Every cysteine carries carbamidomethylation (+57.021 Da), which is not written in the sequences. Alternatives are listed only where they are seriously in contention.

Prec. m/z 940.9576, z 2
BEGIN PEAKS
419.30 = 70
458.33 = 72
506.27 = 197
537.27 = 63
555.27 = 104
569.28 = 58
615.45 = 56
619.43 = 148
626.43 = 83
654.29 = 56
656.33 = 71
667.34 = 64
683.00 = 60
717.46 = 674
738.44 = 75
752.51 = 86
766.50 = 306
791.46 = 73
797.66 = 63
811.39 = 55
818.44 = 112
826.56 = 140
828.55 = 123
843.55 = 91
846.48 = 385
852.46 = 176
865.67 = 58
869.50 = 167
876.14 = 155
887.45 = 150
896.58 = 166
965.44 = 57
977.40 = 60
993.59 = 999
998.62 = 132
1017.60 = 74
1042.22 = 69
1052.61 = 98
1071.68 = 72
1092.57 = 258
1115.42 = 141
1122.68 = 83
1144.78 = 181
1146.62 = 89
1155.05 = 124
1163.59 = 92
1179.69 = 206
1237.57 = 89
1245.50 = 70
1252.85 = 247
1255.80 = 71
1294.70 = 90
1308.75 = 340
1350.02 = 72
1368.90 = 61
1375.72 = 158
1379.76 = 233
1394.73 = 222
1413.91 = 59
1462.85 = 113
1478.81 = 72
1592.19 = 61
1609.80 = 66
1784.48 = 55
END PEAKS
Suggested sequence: TDADVAADEAGVFISFPR (0.99)
Elemental formula: C83H125N21O29; Monoisotopic mass: 1879.8952 Da; Precursor mass error: +2.9 ppm; Explained intensity: 39%; Bond coverage: 13 of 17; Precursor neutral mass: 1879.901 Da; Stretches of unproven order: T1-A3, A10-G11, P17-R18
Peak annotations: 419.30 -> y(3); 506.27 -> y(4); 555.27 -> b(6)-H2O; 619.43 -> y(5); 626.43 -> b(7)-H2O; 766.50 -> y(6); 797.66 -> y(15)^2; 865.67 -> y(7); 993.59 -> y(9); 998.62 -> b(11)-H2O; 1115.42 -> b(12); 1122.68 -> y(10); 1237.57 -> y(11); 1308.75 -> y(12); 1375.72 -> b(14); 1379.76 -> y(13); 1462.85 -> b(15); 1478.81 -> y(14); 1609.80 -> b(16)

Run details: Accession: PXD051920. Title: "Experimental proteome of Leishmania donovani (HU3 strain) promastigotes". The sample is from Leishmania donovani. Deep proteome profiling of Leishmania donovani HU3 promastigotes used for proteogenomic re-annotation of the genome, including new protein-coding genes, N-terminal extensions and post-translational modifications. A single cultured sample was digested by different procedures (S-Trap or in-gel, trypsin or chymotrypsin) and analysed by LC-MS/MS; there are no experimental groups. Conditions of this sample: strain: HU3; material: promastigote cells; time: mid-logarithmic growth phase; medium: RPMI with 10% fetal bovine serum and hemin. Cleavage enzyme: trypsin. MS used: LTQ Orbitrap Velos. MS2 resolution: low (0.5 m/z tolerance).